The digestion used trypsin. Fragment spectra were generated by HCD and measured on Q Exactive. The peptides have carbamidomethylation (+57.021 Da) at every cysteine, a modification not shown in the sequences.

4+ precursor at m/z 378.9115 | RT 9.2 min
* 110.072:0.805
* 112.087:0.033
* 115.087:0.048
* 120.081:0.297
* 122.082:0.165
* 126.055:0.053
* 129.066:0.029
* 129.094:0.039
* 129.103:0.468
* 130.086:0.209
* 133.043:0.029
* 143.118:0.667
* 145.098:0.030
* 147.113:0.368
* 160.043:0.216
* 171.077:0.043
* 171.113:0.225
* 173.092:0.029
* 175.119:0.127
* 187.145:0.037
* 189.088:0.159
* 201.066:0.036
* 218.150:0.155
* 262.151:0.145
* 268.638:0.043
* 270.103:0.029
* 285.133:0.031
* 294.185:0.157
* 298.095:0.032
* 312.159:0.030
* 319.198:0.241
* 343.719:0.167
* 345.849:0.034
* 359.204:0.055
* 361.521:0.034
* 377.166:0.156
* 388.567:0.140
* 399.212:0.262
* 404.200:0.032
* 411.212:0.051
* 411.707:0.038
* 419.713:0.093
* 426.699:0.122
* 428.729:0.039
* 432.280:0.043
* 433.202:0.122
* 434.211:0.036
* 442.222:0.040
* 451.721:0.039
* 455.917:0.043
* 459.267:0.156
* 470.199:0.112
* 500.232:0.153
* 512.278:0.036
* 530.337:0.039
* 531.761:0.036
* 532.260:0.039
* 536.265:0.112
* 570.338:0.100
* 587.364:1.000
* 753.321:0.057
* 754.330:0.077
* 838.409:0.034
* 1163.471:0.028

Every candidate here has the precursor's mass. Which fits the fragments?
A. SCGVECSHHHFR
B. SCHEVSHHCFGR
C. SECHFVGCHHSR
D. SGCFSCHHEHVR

C, i.e. SECHFVGCHHSR. How many b and y ions match? 1 for A, 2 for B, 9 for C and 1 for D.

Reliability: 99%
Assignments: y1 at 175.119; y2 at 262.151; y3 at 399.212; y4 at 536.265; y4++ at 268.638; y6 at 753.321; y6++ at 377.166; y7++ at 426.699; y8++ at 500.232; a2 at 189.088; immonium H at 110.072; immonium R-NH3 at 112.087; immonium F at 120.081; immonium C(cam) at 133.043